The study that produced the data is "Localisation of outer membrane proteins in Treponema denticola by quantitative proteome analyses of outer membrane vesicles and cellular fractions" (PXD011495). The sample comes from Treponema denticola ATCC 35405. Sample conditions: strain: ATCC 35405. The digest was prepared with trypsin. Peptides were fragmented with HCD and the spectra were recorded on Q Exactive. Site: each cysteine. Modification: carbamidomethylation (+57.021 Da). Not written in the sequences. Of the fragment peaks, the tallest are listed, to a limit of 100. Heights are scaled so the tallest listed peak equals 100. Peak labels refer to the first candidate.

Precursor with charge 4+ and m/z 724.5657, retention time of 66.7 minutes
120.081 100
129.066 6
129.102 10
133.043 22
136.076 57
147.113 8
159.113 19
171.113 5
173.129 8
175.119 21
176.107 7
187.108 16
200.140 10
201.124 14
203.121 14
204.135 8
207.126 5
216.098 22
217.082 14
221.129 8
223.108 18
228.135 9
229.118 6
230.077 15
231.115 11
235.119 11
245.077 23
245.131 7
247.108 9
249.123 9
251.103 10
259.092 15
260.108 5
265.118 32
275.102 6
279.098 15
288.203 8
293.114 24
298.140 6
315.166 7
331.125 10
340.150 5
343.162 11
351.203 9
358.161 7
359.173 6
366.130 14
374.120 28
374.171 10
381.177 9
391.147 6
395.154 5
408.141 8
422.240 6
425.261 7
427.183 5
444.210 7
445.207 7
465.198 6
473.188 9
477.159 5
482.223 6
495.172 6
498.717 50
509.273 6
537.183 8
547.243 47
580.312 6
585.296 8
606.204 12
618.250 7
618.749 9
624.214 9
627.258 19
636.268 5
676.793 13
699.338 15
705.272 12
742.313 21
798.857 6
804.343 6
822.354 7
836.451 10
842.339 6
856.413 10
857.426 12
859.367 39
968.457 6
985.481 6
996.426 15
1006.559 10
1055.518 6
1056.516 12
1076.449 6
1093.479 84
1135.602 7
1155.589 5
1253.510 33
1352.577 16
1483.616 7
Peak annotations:
175.119  y1
288.203  y2
425.261  y3
585.296  y4
699.338  y5
859.367  y6
996.426  y7
498.717  y7^2
1093.479  y8
547.243  y8^2
1253.510  y9
627.258  y9^2
1352.577  y10
676.793  y10^2
1483.616  y11
742.313  y11^2
798.857  y12^2
187.108  b2
465.198  b4
822.354  b7
842.339  y6-NH3
1076.449  y8-NH3
618.749  y9-NH3^2
705.272  b6-H2O
804.343  b7-H2O
159.113  a2
200.140  int. NL-CO
201.124  int. EV-CO
203.121  int. MV-CO
207.126  int. PH-CO
217.082  int. TD
221.129  int. FT-CO
223.108  int. SY-CO
228.135  int. NL
229.118  int. EV
230.077  int. DN
231.115  int. MV
235.119  int. PH
245.077  int. DE
245.131  int. LM
249.123  int. FT
251.103  int. SY
259.092  int. EE
260.108  int. VC
279.098  int. YD
331.125  int. TDN
340.150  int. EEV-H2O
343.162  int. DNL
358.161  int. EEV
359.173  int. NLM
366.130  int. SYD
374.120  int. DEE
391.147  int. MVC
408.141  int. YDE
444.210  int. TDNL
473.188  int. DEEV
495.172  int. SYDE
537.183  int. YDEE
120.081  immonium F
133.043  immonium C(cam)
136.076  immonium Y
Shortlist:
  VSYDEEVFTDNLMVCPHCNCHLR, confident
Molecular formula: C121H183N35O40S4; Bonds covered: 15 of 22; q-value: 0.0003; Order taken from the database: V1-S2, Y3-D4, E5-V7, F8-N11